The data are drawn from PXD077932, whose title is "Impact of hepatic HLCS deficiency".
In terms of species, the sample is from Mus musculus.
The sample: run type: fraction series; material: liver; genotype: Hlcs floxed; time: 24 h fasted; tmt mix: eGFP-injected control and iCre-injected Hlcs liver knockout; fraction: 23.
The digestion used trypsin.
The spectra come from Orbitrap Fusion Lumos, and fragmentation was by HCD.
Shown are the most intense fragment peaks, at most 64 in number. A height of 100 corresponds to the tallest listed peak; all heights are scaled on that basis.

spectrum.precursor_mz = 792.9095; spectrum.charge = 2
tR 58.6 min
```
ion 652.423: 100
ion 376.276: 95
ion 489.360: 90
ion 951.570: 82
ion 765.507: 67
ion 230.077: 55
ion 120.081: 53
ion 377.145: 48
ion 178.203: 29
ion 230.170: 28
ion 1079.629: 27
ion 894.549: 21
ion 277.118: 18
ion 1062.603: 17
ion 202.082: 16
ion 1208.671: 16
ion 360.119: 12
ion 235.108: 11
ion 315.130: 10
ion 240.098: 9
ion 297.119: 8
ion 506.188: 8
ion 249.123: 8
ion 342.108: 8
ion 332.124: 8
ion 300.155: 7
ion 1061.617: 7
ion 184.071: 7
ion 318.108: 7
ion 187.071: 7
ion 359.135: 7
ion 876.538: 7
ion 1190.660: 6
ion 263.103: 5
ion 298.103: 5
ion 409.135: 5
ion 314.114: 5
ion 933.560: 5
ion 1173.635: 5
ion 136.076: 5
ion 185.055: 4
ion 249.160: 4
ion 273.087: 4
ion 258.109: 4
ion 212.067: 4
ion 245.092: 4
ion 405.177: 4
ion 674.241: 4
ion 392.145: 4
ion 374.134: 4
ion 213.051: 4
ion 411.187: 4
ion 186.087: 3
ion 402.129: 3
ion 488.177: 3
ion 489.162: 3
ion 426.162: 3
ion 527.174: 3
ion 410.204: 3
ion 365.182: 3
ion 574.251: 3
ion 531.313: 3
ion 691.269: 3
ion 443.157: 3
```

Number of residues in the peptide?
Its length is 11 residues.

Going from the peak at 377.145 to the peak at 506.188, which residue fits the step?
Subtraction gives 129.043, which matches the residue mass of glutamate (E) (129.043).

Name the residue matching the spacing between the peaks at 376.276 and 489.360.
Delta = 113.084; match: leucine or isoleucine (L/I) (residue mass 113.084).

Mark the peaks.
376.276 y1 | 489.360 y2 | 652.423 y3 | 765.507 y4 | 894.549 y5 | 951.570 y6 | 1079.629 y7 | 1208.671 y8 | 230.077 b2 | 377.145 b3 | 506.188 b4 | 691.269 b6 | 876.538 y5-18 | 933.560 y6-18 | 1061.617 y7-18 | 1062.603 y7-17 | 531.313 y7-18^2 | 1190.660 y8-18 | 212.067 b2-18 | 213.051 b2-17 | 359.135 b3-18 | 360.119 b3-17 | 488.177 b4-18 | 489.162 b4-17 | 674.241 b6-17 | 202.082 a2 | 186.087 int QG | 187.071 int GE | 235.108 int DF-28 | 240.098 int EQ-18 | 249.123 int FE-28 | 258.109 int EQ | 263.103 int DF | 277.118 int FE | 297.119 int EQG-18 | 300.155 int GEL | 315.130 int EQG | 374.134 int DFE-18 | 392.145 int DFE | 405.177 int FEQ | 120.081 imm(F) | 136.076 imm(Y) | 230.170 cleaved tag

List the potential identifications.
NDFEQGELYLK(+229.16)
Confidence: secure, 99%

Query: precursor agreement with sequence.
Taking 792.9090 as the calculated m/z, the error equals +0.6 ppm.

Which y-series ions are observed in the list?
y1, y2, y3, y4, y5, y6, y7 and y8.